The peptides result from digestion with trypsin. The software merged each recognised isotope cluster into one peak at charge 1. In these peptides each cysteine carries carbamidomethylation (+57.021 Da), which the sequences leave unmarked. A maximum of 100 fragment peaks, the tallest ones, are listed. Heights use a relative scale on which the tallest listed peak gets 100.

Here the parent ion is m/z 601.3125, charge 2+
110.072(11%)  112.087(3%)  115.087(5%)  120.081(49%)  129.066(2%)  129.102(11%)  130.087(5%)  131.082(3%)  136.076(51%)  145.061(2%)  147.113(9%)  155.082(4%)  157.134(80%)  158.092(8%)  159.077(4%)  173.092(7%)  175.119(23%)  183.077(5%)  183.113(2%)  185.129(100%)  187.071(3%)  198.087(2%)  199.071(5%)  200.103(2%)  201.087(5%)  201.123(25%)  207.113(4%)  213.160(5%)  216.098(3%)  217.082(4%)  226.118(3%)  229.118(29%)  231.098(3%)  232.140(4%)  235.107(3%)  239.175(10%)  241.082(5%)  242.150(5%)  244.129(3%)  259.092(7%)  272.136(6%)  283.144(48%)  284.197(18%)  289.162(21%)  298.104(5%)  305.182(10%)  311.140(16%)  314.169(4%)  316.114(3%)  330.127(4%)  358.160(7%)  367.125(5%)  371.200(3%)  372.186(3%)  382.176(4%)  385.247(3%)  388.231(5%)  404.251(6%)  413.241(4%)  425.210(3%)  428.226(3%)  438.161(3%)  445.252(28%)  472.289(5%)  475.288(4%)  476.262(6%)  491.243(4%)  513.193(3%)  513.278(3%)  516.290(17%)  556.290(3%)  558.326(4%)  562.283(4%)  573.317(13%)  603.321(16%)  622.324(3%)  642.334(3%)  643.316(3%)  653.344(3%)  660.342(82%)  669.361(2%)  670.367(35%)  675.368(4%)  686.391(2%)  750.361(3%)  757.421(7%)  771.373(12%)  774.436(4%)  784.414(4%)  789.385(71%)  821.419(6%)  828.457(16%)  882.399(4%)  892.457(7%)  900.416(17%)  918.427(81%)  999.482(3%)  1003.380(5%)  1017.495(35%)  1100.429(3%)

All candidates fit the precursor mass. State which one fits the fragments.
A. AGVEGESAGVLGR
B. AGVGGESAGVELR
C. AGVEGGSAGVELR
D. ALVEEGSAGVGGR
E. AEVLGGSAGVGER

ALVEEGSAGVGGR, listed as D.

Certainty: high
Fragment matches: R-NH3 immonium 112.087, internal AG 129.066, internal SA-CO 131.082, internal GS 145.061, a2 157.134, y1-NH3 158.092, internal SA 159.077, y1 175.119, b2 185.129, internal EG 187.071, internal GSA-H2O 198.087, internal VE-CO 201.123, internal LV 213.160, internal GSA 216.098, internal VE 229.118, internal EE-CO 231.098, y2 232.140, internal EE-H2O 241.082, internal EE 259.092, y3-NH3 272.136, b3 284.197, y3 289.162, internal EEG-H2O 298.104, internal EEG 316.114, internal VEE 358.160, y4-NH3 371.200, a4 385.247, y4 388.231, b4 413.241, y5-NH3 428.226, y5 445.252, y6 516.290, y7 603.321, y8-H2O 642.334, y8-NH3 643.316, y8 660.342, y9-H2O 771.373, y9 789.385, y10-H2O 900.416, y10 918.427, y11-H2O 999.482, y11 1017.495